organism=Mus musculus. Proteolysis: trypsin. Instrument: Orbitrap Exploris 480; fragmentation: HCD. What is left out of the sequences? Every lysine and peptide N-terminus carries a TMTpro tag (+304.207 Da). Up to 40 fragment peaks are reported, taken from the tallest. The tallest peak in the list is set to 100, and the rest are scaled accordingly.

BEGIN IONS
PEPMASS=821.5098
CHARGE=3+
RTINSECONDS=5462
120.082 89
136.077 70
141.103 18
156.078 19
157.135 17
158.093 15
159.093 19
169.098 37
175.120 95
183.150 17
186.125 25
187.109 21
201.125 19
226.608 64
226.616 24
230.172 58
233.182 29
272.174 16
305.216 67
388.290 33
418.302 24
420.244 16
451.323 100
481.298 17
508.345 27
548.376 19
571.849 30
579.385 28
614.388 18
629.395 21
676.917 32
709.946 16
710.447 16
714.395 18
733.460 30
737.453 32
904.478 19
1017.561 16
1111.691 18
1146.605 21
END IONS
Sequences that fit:
1. QNKYPILFLTQGK | almost certain
Mods: only the fixed ones
Chemical formula: C97[13C]21H191N21[15N]6O28
Calculated monoisotopic mass: 2461.4879 Da
Mass error: +8.0 ppm
Bonds covered: 6 of 12
Protein match: Glycerophosphocholine phosphodiesterase GPCPD1 (Gpcpd1, Q8C0L9)
Position in protein: 519-531
Organism: Mus musculus
Measured neutral mass: 2461.508 Da
Order not shown by the fragments: Q1-Y4, P5-I6, F8-L9, T10-Q11
What each peak is: 451.323: y1, 508.345: y2, 737.453: y4, 571.849: b4^2+, 676.917: b6^2+, 733.460: b7^2+, 120.082: immonium F, 136.077: immonium Y, 305.216: whole tag